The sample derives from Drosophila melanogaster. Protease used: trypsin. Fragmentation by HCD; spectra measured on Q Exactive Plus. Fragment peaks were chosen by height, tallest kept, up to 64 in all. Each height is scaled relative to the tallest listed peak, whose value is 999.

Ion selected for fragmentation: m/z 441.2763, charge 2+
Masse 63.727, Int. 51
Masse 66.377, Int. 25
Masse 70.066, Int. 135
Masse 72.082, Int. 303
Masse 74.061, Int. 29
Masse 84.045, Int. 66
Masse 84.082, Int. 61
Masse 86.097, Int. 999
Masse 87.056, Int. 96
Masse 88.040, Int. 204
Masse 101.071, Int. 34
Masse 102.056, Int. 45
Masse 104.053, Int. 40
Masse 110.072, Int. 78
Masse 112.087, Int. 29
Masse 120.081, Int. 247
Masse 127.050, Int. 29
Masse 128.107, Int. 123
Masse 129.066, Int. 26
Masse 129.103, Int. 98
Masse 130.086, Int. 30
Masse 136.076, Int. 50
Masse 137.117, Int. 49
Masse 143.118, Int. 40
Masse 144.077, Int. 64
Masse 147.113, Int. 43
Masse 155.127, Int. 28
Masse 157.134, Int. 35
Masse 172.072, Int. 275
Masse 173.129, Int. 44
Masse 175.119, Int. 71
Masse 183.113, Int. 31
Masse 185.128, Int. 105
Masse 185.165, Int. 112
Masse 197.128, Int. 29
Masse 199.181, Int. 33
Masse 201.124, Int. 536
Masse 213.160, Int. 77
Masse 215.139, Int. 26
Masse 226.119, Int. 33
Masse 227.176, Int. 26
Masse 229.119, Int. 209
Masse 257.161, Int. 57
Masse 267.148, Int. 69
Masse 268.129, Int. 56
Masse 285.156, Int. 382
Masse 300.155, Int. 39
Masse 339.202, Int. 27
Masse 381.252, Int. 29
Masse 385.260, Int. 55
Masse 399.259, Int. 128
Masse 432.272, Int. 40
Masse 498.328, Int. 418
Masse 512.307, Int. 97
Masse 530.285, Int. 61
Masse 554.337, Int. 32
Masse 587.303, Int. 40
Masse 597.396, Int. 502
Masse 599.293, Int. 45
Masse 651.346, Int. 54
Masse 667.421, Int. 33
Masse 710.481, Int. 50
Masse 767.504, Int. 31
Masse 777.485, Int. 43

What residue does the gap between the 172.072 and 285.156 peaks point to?
Difference 113.084, in line with leucine or isoleucine (L/I) (residue mass 113.084).

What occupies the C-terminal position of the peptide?
R, arginine.

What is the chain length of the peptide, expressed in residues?
8 residues long.

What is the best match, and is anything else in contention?
NGLVVTLR[+10.0083] (99%)

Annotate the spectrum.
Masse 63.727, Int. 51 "n/a"
Masse 66.377, Int. 25 "n/a"
Masse 70.066, Int. 135 "n/a"
Masse 72.082, Int. 303 "imm. V"
Masse 74.061, Int. 29 "imm. T"
Masse 84.045, Int. 66 "n/a"
Masse 84.082, Int. 61 "n/a"
Masse 86.097, Int. 999 "imm. L/I"
Masse 87.056, Int. 96 "a_1"
Masse 88.040, Int. 204 "n/a"
Masse 101.071, Int. 34 "n/a"
Masse 102.056, Int. 45 "n/a"
Masse 104.053, Int. 40 "n/a"
Masse 110.072, Int. 78 "n/a"
Masse 112.087, Int. 29 "n/a"
Masse 120.081, Int. 247 "n/a"
Masse 127.050, Int. 29 "n/a"
Masse 128.107, Int. 123 "n/a"
Masse 129.066, Int. 26 "n/a"
Masse 129.103, Int. 98 "n/a"
Masse 130.086, Int. 30 "n/a"
Masse 136.076, Int. 50 "n/a"
Masse 137.117, Int. 49 "n/a"
Masse 143.118, Int. 40 "n/a"
Masse 144.077, Int. 64 "a_2"
Masse 147.113, Int. 43 "n/a"
Masse 155.127, Int. 28 "n/a"
Masse 157.134, Int. 35 "n/a"
Masse 172.072, Int. 275 "b_2"
Masse 173.129, Int. 44 "int. VT-CO"
Masse 175.119, Int. 71 "n/a"
Masse 183.113, Int. 31 "int. VT-H2O"
Masse 185.128, Int. 105 "y_1"
Masse 185.165, Int. 112 "int. LV-CO"
Masse 197.128, Int. 29 "int. TL-H2O"
Masse 199.181, Int. 33 "n/a"
Masse 201.124, Int. 536 "int. VT"
Masse 213.160, Int. 77 "int. LV"
Masse 215.139, Int. 26 "int. TL"
Masse 226.119, Int. 33 "n/a"
Masse 227.176, Int. 26 "n/a"
Masse 229.119, Int. 209 "n/a"
Masse 257.161, Int. 57 "a_3"
Masse 267.148, Int. 69 "b_3-H2O"
Masse 268.129, Int. 56 "b_3-NH3"
Masse 285.156, Int. 382 "b_3"
Masse 300.155, Int. 39 "n/a"
Masse 339.202, Int. 27 "n/a"
Masse 381.252, Int. 29 "y_3-H2O"
Masse 385.260, Int. 55 "n/a"
Masse 399.259, Int. 128 "y_3"
Masse 432.272, Int. 40 "precursor-H2O^2"
Masse 498.328, Int. 418 "y_4"
Masse 512.307, Int. 97 "n/a"
Masse 530.285, Int. 61 "n/a"
Masse 554.337, Int. 32 "n/a"
Masse 587.303, Int. 40 "n/a"
Masse 597.396, Int. 502 "y_5"
Masse 599.293, Int. 45 "n/a"
Masse 651.346, Int. 54 "n/a"
Masse 667.421, Int. 33 "n/a"
Masse 710.481, Int. 50 "y_6"
Masse 767.504, Int. 31 "y_7"
Masse 777.485, Int. 43 "n/a"

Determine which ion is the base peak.
The ion imm. L/I gives the peak at m/z 86.097; it corresponds to the immonium ion of leucine or isoleucine.